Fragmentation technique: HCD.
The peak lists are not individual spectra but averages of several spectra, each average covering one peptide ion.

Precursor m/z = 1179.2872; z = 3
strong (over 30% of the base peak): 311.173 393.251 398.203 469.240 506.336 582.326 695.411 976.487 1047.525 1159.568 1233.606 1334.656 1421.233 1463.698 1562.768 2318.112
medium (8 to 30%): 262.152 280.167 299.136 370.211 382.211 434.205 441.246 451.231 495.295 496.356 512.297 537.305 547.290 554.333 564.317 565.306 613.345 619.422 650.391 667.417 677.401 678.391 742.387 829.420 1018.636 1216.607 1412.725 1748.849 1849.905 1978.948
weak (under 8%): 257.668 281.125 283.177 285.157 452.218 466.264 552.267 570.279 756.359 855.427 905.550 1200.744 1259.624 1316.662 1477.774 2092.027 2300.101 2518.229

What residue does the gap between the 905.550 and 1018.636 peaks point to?
The residue matching the gap of 113.086 is leucine or isoleucine (L/I), residue mass 113.084.

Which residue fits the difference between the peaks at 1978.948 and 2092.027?
The match is leucine or isoleucine (L/I): gap 113.079, residue mass 113.084.

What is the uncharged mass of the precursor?
First m/z − 1.00728, then × 3: 3534.840 Da.

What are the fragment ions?
262.152: y2
512.297: y4
613.345: y5
742.387: y6
829.420: y7
976.487: y8
1047.525: y9
1233.606: y10
1334.656: y11
1463.698: y12
1562.768: y13
1748.849: y14
1849.905: y15
1978.948: y16
2092.027: y17
2318.112: y19
1159.568: y19++
2518.229: y21
1259.624: y21++
1421.233: y24++
1477.774: y25++
299.136: b3
398.203: b4
469.240: b5
582.326: b6
695.411: b7
905.550: b9
1018.636: b10
2300.101: y19-H2O
1412.725: y24-NH3++
281.125: b3-H2O
451.231: b5-H2O
452.218: b5-NH3
564.317: b6-H2O
565.306: b6-NH3
677.401: b7-H2O
678.391: b7-NH3
1200.744: b12-H2O
370.211: a4
441.246: a5
554.333: a6
667.417: a7
285.157: int. NVA
311.173: int. PNV
382.211: int. PNVA
495.295: int. PNVAL
570.279: int. PELET
756.359: int. PELETW

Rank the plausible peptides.
SPNVALLPLISIPELETWVETWAFSETIHSR - 0.99

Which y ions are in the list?
y2, y4, y5, y6, y7, y8, y9, y10, y11, y12, y13, y14, y15, y16, y17, y19, y21, y24 and y25.

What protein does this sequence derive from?
Ribonucleoside-diphosphate reductase 1 subunit beta (nrdB, P69924), residues 91 to 121.

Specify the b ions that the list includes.
b3, b4, b5, b6, b7, b9 and b10.

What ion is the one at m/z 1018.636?
m/z 1018.636 is assigned as b10, that is, the first 10 residues (SPNVALLPLI), charge 1+.